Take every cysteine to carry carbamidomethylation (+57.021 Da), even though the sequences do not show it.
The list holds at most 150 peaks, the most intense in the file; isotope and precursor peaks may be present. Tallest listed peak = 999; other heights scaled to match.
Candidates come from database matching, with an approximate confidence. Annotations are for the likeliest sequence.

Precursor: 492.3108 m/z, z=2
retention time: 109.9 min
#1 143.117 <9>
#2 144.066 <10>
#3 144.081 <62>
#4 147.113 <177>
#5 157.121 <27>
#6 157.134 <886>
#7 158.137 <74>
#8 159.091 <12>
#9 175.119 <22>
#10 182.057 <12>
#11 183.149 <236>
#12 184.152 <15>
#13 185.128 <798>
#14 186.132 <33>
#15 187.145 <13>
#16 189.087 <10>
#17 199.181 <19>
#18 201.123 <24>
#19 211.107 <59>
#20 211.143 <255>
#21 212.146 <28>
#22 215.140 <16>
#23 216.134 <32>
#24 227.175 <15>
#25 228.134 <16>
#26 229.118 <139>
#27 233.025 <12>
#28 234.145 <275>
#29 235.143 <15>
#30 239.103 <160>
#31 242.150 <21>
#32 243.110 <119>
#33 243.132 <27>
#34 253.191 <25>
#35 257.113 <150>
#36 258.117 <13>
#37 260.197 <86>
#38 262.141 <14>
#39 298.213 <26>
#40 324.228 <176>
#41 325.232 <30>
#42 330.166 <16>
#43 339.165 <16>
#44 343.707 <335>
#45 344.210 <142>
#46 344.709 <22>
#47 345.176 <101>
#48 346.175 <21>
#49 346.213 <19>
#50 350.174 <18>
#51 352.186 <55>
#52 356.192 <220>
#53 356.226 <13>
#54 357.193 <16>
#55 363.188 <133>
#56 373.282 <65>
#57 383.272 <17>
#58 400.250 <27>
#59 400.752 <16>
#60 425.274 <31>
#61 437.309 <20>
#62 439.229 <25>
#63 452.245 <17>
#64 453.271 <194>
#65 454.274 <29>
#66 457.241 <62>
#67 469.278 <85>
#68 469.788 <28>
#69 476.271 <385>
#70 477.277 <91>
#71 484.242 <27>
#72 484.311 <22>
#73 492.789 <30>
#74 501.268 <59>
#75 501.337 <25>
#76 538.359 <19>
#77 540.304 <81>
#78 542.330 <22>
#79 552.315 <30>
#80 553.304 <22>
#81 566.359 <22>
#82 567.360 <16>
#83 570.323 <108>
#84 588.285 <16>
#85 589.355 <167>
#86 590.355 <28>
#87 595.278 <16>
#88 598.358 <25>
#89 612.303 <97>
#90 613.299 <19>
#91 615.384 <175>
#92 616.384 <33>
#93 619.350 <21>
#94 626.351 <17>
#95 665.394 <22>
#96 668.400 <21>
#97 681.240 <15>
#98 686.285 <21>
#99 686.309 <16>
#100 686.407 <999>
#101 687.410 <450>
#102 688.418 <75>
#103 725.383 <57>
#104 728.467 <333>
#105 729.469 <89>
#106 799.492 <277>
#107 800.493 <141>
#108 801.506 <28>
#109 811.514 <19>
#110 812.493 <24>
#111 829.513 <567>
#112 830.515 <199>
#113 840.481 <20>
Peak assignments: 147.113 y1, 234.145 y2, 363.188 y3, 476.271 y4, 589.355 y5, 686.407 y6, 343.707 y6^2, 799.492 y7, 400.250 y7^2, 185.128 b2, 298.213 b3, 216.134 y2-H2O, 345.176 y3-H2O, 668.400 y6-H2O, 157.134 a2, 183.149 int(LP-CO), 199.181 int(IL-CO), 211.143 int(LP), 215.140 int(LE-CO), 227.175 int(IL), 243.132 int(LE), 324.228 int(ILP), 330.166 int(LES), 437.309 int(ILPI), 453.271 int(PILE), 540.304 int(PILES), 158.137 a2 M+1, 184.152 int(LP-CO) M+1, 186.132 b2 M+1, 212.146 int(LP) M+1, 325.232 int(ILP) M+1, 344.210 y6^2 M+1, 344.709 y6^2 M+2, 400.752 y7^2 M+1, 454.274 int(PILE) M+1, 477.277 y4 M+1, 590.355 y5 M+1, 687.410 y6 M+1, 688.418 y6 M+2, 800.493 y7 M+1
Matches:
- AILPILESK [0.99]
Elemental formula: C46H82N10O13
Error: +0.8 ppm
Share of listed intensity explained: 63%
Bonds covered: 7 of 8
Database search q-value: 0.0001
Neutral mass: 982.607 Da

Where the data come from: The proteins were cleaved with trypsin. Peptide fragmentation: HCD.